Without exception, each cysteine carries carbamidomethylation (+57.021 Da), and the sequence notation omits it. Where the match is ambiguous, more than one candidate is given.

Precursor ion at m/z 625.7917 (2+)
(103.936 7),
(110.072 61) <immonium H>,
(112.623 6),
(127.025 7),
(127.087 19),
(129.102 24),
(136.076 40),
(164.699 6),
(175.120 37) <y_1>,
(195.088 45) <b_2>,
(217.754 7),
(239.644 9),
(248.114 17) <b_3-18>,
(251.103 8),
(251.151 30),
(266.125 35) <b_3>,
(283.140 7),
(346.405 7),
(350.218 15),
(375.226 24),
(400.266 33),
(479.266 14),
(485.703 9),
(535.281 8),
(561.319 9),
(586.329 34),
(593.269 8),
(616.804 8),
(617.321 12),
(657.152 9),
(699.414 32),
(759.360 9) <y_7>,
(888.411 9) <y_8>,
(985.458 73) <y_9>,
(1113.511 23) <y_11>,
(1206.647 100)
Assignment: HGAPEGPDDLSR (99%)
Mods: none
Molecular formula: C51H79N17O20
Calculated mass: 1249.5687 Da
Precursor error: +0.1 ppm
Matched intensity: 39%
Backbone bonds with an ion: 6 of 11
Observed mass: 1249.569 Da
Stretches of unproven order: G6-S11

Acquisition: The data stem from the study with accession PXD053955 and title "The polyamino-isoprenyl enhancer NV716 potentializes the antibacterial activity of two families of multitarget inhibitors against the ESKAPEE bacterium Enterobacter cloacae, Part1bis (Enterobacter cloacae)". Sample from Enterobacter cloacae. The sample: strain: ATCC 23355; material: cell lysate; extract: streptavidin enrichment of click-labelled proteins. Proteins were subjected to digestion with trypsin. Instrument = Q Exactive Plus. Charge deconvolution was applied to those fragments whose charge was readable.